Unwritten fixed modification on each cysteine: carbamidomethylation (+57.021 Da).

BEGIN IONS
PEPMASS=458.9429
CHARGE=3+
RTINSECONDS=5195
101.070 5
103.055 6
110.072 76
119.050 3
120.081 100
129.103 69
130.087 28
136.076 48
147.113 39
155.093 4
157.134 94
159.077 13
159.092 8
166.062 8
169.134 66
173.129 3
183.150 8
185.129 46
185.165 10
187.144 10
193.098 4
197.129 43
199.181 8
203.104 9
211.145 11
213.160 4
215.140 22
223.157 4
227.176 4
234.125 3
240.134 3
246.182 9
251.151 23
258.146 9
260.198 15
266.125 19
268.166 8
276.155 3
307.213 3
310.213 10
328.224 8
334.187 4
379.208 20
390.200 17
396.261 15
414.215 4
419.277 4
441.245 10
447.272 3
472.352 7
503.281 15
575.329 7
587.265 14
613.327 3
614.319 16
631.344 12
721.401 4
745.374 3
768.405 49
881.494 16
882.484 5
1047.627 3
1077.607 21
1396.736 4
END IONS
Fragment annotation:
ion	m/z
immonium Q	101.07
immonium H	110.07
y1-H2O	129.10
y1-NH3	130.09
y1	147.11
a2	157.13
internal PV-CO	169.13
internal LP-CO	183.15
b2	185.13
internal VL-CO	185.17
internal PV	197.13
internal LL-CO	199.18
internal LP	211.15
internal VL	213.16
internal LH-CO	223.16
internal LL	227.18
internal LH	251.15
y2-H2O	258.15
internal HQ	266.13
y2	276.16
internal LPV	310.21
internal LHQ	379.21
y3	390.20
y7++	441.25
internal PVLH	447.27
y4	503.28
internal PVLHQ	575.33
y5-H2O	613.33
y5-NH3	614.32
y5	631.34
y6	768.41
y7	881.49
y9	1077.61
Peptide call: ALLPVLHQINEK (confidence 99%)
Chemical formula: C63H107N17O17
Theoretical neutral mass: 1373.8031 Da
Precursor error: +2.7 ppm
Intensity explained: 68%
Backbone bonds with an ion: 9 of 11

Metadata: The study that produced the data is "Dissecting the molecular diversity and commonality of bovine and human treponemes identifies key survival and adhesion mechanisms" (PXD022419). Sample details: organism: Treponema sp. T19; material: cell pellet. Peptides were produced with trypsin as the protease. Instrument: Q Exactive.